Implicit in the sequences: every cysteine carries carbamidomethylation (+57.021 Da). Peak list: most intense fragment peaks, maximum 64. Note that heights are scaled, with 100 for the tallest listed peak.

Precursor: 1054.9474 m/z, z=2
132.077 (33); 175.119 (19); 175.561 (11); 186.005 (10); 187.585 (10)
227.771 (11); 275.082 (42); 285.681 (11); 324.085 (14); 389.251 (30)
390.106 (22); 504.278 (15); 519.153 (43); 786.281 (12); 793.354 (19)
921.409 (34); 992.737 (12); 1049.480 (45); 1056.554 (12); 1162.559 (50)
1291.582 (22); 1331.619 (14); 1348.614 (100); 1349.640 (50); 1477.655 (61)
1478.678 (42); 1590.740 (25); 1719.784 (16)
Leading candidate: NCDELEGELQQCEDTIR 99%
Elemental formula: C82H133N25O36S2 | Calculated mass: 2107.8786 Da | Precursor mass error: +0.8 ppm | Share of listed intensity explained: 69% | Cleavages seen: 13 of 16 | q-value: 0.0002 | Neutral mass: 2107.880 Da
Assignments:
mz,ion
175.12,y1
389.25,y3
504.28,y4
793.35,y6
921.41,y7
1049.48,y8
1162.56,y9
1291.58,y10
1348.61,y11
1477.66,y12
1590.74,y13
1719.78,y14
275.08,b2
390.11,b3
519.15,b4

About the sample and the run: The protease used was trypsin. Measured on Q Exactive HF.